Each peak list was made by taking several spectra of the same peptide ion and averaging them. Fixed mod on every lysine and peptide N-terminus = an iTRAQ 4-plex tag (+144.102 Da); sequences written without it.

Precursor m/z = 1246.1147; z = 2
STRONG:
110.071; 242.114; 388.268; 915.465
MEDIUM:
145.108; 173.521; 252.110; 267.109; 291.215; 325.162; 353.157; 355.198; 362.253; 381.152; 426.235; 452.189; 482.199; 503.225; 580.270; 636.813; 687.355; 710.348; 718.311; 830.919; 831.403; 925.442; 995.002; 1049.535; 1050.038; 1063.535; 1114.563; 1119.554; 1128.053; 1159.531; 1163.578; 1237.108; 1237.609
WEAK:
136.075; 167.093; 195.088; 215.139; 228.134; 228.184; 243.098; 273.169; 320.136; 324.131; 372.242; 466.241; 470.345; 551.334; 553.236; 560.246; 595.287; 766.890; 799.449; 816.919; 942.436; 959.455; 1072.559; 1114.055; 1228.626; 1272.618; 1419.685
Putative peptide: ARGEELDEDLFLQLTGGHEAF, near certain
PTMs: only the fixed ones
Chemical formula: C107[13C]3H167N28[15N]O37
Intensity explained: 52%
Order not shown by the fragments: A1-R2, G3-E5, L6-D7, E8-D9, T15-G16
Ion assignments:
y4: 503.225
y5: 560.246
y7: 718.311
y8: 831.403
y9: 959.455
b2: 372.242
b5: 687.355
b7: 915.465
b9: 1159.531
b10: 1272.618
b10++: 636.813
b11: 1419.685
b11++: 710.348
b12++: 766.890
b13++: 830.919
b17++: 995.002
b18++: 1063.535
b19++: 1128.053
b20++: 1163.578
y9-NH3: 942.436
b19-NH3++: 1119.554
precursor-H2O++: 1237.108
precursor-NH3++: 1237.609
internal GH-CO: 167.093
internal GH: 195.088
internal LT: 215.139
internal GGH: 252.110
internal HE: 267.109
internal GHE: 324.131
internal TGGH: 353.157
internal GGHE: 381.152
imm(H): 110.071
cleaved tag: 145.108

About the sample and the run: The sample comes from Plasmodium falciparum. The fragmentation method was HCD.